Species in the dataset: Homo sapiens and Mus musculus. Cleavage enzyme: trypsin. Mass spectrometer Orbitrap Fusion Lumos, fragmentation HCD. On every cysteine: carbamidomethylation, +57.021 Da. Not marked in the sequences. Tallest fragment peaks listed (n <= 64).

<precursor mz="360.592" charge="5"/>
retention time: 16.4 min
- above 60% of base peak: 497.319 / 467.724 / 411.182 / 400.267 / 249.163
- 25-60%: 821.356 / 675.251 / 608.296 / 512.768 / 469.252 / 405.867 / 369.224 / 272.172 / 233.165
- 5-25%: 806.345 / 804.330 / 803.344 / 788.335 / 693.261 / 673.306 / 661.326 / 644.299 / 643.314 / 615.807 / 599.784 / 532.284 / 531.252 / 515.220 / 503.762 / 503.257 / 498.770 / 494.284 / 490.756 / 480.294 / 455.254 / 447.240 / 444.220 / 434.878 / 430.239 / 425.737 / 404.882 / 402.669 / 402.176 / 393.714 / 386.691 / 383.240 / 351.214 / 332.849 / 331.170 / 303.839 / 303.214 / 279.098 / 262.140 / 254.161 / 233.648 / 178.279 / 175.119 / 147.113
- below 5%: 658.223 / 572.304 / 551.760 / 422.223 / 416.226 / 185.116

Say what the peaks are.
mz,ion
147.113,y1
303.214,y2
400.267,y3
497.319,y4
249.163,y4++
331.170,b3
531.252,b5
393.714,b7++
512.768,b9++
434.878,b11+++
383.240,y3-NH3
480.294,y4-NH3
503.762,b9-H2O++
503.257,a5
351.214,int(PPR)
402.176,int(THY)
444.220,int(SRAE)
494.284,int(VRTH)

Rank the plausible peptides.
SSRAEVRTHYDPPRK (confident, 99%)

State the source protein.
Heterogeneous nuclear ribonucleoprotein H (HNRNPH1, P31943, Homo sapiens), residues 186 to 200; the same sequence is also encoded elsewhere (other genes: 3).

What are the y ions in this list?
y1, y2, y3 and y4.

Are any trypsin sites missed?
3; cleavage was missed after R3, R7 and R14.